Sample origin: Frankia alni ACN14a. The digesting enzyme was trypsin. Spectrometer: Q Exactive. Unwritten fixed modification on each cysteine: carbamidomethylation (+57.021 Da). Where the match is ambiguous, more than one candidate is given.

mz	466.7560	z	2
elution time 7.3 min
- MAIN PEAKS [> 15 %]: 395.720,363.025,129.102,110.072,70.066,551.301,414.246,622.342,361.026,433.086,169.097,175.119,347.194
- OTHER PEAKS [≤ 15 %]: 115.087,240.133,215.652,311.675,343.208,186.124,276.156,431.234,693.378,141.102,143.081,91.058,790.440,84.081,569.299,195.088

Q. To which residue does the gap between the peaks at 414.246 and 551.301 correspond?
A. Gap of 137.055 observed, consistent with residue mass 137.059 for histidine (H).

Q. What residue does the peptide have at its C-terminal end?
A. Arginine [R].

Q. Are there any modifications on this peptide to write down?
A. No modifications to list.

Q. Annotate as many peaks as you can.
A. 175.12 = y1 +R | 343.21 = y3 +PA | 414.25 = y4 +A | 551.30 = y5 +H | 276.16 = y5(2+) | 622.34 = y6 +A | 311.68 = y6(2+) | 693.38 = y7 +A | 347.19 = y7(2+) | 790.44 = y8 +P | 395.72 = y8(2+) | 431.23 = y9(2+) +A | 143.08 = b2 +AA | 240.13 = b3 +P | 115.09 = a2 | 141.10 = int. AP-28 | 169.10 = int. AP | 70.07 = imm(P) | 110.07 = imm(H)

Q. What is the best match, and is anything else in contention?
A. AAPAAHAPAR, 99%

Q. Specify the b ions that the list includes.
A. b2 and b3.